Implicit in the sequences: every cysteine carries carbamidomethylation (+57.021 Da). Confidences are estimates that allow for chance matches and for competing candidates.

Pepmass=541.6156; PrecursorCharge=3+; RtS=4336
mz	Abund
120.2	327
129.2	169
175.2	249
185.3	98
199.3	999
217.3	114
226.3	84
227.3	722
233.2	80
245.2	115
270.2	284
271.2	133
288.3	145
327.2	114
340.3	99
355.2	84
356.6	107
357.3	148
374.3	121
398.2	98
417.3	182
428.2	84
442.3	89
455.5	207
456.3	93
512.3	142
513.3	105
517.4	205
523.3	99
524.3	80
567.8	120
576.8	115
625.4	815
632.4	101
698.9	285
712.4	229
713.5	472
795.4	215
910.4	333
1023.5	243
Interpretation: IIFPEIDYDKVDR
Probability correct: 90%
Modifications: none
Formula: C75H115N17O23
Calculated monoisotopic mass: 1621.8352 Da
Bond coverage: 9 of 12
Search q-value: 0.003
Observed mass: 1621.825 Da
Specificity: one end was not made by the enzyme
Annotation:
imm. F 120.2
y1+ 175.2
a2+ 199.3
b2+ 227.3
b6++ 357.3
b3+ 374.3
y6++ 398.2
y10+++ 417.3
y8++ 512.3
y4+ 517.4
y9-H2O++ 567.8
y9++ 576.8
y10++ 625.4
y5+ 632.4
y11++ 698.9
b6+ 713.5
y6+ 795.4
y7+ 910.4
y8+ 1023.5

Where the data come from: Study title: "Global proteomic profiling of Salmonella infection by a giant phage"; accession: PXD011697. Protein digestion was performed with trypsin. Data acquired on Orbitrap Fusion Lumos. Fragment tolerance: 0.5 m/z.